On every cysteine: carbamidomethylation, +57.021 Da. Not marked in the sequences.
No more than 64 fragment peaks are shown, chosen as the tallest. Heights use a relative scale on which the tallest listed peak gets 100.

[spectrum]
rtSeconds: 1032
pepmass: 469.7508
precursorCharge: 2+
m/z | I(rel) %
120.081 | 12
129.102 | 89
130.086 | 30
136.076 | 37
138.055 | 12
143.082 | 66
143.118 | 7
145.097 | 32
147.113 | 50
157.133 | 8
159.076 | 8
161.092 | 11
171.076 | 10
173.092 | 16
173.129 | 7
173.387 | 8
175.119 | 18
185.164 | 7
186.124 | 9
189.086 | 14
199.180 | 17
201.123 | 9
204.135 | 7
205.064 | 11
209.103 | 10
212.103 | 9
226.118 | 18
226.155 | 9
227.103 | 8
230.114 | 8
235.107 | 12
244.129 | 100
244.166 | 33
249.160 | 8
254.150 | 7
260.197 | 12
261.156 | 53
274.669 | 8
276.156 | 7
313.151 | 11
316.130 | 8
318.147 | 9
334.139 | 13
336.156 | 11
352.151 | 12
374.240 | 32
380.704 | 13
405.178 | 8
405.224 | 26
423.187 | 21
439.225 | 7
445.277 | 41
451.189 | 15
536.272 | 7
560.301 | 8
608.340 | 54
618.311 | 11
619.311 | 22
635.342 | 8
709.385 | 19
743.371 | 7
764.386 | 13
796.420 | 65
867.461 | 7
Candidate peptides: {"AASTYALNK": 0.99}
Mods: none
Calculated mass: 937.4869 Da
Error: +0.2 ppm
Backbone bonds with an ion: 8 of 8
Measured neutral mass: 937.487 Da
Assignments:
- y2-NH3+, 244.129
- y1-H2O+, 129.102
- b2+, 143.082
- y7+, 796.420
- y5+, 608.340
- y2+, 261.156
- y1+, 147.113
- y4+, 445.277
- imm(Y), 136.076
- y3+, 374.240
- y1-NH3+, 130.086
- internal ASTY, 423.187
- y6+, 709.385
- internal ST, 189.086
- internal STY-H2O, 334.139
- internal STY, 352.151
- internal YA, 235.107
- b4-H2O+, 313.151
- internal ST-CO, 161.092
- internal TYA, 336.156
- internal ST-H2O, 171.076
- b3-H2O+, 212.103
- internal TYA-H2O, 318.147
- internal AS, 159.076
- b3+, 230.114
- y8+, 867.461

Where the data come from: Sample details: organism: human gut microbiota; material: fecal microbes (stool). Enzyme: trypsin. Measured on Orbitrap Fusion (HCD).